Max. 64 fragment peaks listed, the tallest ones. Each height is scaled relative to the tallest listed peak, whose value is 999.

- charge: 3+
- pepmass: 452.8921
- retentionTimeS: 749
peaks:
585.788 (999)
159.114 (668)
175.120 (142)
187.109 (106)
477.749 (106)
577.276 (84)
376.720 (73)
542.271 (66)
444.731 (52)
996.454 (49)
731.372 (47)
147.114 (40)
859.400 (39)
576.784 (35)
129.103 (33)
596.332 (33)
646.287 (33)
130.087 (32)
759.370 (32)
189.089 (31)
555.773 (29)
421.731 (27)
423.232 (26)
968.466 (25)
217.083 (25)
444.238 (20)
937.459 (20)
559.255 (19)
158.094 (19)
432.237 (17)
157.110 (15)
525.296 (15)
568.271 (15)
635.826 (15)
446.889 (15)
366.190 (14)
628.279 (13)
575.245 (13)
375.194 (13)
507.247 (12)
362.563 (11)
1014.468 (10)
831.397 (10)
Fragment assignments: y1 175.12, y5 525.30, y6 596.33, y7++ 376.72, y9++ 477.75, y10++ 542.27, y11++ 585.79, b2 187.11, y1-H2O 157.11, y1-NH3 158.09, y3-NH3 366.19, y9-NH3 937.46, y11-H2O++ 576.78, y11-NH3++ 577.28, a2 159.11, prec-H2O+++ 446.89, SE-CO internal 189.09, SE internal 217.08
Best candidate: SVSESDRAAAAHR
ID confidence: 99%
Modifications: none; Formula: C53H89N21O21; Calculated monoisotopic mass: 1355.6542 Da; Precursor error: +0.2 ppm; Explained intensity: 80%; From protein: La-related protein 1-like (LOC113508673, A0A7E5X2W4); Residues: 1213-1225; Measured neutral mass: 1355.654 Da; Order taken from the database: S1-V2, S5-D6, A9-H12

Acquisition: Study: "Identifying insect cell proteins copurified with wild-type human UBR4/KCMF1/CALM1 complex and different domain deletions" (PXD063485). Origin (species): Trichoplusia ni. The sample: strain: High Five cells; material: purified recombinant human UBR4/KCMF1/CALM1 complex with copurified insect proteins; extract: HisTrap affinity and size-exclusion purification. Digestion of the proteins employed trypsin. Spectra were recorded on Orbitrap Exploris 480 using HCD fragmentation.